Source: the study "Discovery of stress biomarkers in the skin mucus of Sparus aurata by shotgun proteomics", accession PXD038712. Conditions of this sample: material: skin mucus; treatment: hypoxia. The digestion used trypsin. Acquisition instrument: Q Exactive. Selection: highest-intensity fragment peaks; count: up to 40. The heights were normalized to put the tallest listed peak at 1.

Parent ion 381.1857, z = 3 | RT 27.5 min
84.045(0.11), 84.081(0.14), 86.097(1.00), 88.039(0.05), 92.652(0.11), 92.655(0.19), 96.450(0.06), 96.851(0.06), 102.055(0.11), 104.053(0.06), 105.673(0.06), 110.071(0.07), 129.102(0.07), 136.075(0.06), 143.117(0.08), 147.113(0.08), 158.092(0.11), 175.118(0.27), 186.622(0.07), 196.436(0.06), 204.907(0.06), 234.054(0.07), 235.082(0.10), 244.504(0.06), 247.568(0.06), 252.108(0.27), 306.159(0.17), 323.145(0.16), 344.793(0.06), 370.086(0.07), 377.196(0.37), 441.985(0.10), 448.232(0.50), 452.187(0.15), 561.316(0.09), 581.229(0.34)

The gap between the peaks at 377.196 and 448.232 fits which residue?
Taking the difference yields 71.036, in agreement with alanine (A), residue mass 71.037.

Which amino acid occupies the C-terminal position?
That is arginine (R).

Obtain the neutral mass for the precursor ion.
1140.535 Da; that is (m/z − 1.00728) times 3.

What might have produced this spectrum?
NHAEELAAMR
Confidence: 99%

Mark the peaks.
175.118 y1
306.159 y2
377.196 y3
448.232 y4
561.316 y5
252.108 b2
323.145 b3
452.187 b4
581.229 b5
158.092 y1-NH3
235.082 b2-NH3
84.045 E-H2O immonium
86.097 L/I immonium
102.055 E immonium
104.053 M immonium
110.071 H immonium

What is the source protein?
Keratin 97 (LOC115578798, A0A671TRP5), residues 204 to 213.